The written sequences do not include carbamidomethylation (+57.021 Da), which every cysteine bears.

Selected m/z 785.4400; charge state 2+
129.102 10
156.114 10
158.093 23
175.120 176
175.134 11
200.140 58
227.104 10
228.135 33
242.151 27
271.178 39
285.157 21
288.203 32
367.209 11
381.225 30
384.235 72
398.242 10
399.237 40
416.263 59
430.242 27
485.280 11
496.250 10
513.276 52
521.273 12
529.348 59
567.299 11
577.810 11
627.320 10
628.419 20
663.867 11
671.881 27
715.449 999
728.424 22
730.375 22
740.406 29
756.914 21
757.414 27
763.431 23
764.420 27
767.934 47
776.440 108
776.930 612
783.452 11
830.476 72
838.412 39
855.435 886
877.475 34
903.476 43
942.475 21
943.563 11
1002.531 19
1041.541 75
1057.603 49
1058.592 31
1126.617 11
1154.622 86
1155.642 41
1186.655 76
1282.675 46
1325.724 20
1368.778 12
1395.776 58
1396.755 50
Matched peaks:
158.09 y1-NH3
175.12 y1
200.14 a2
228.14 b2
242.15 int IQ
271.18 y2-NH3
288.20 y2
367.21 b3-NH3
384.24 b3
399.24 y3-NH3
416.26 y3
496.25 b4-NH3
513.28 b4
521.27 b9²⁺
529.35 y4
577.81 b10²⁺
627.32 b5
628.42 y5
671.88 y11²⁺
715.45 y6
728.42 y12²⁺
740.41 b6
776.44 prec-H2O²⁺
776.93 prec-NH3²⁺
830.48 y7
838.41 b7-NH3
855.44 b7
942.48 b8
943.56 y8
1041.54 b9
1057.60 y9
1154.62 b10
1186.66 y10
1282.68 b11
1325.72 y11-NH3
1395.78 b12
Top candidate: NLRENLDSVIQIR
Estimated confidence: 99%
Other possibilities: none
Modified residues: none; Molecular formula: C66H116N22O22; Calculated monoisotopic mass: 1568.8635 Da; Mass error: +1.3 ppm; Explained intensity: 87%; Bonds covered: 12 of 12; Protein's organism: Homo sapiens

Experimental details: Sample source (organism): Homo sapiens. The peptides come from proteins digested with trypsin. Precursor fragmentation: HCD.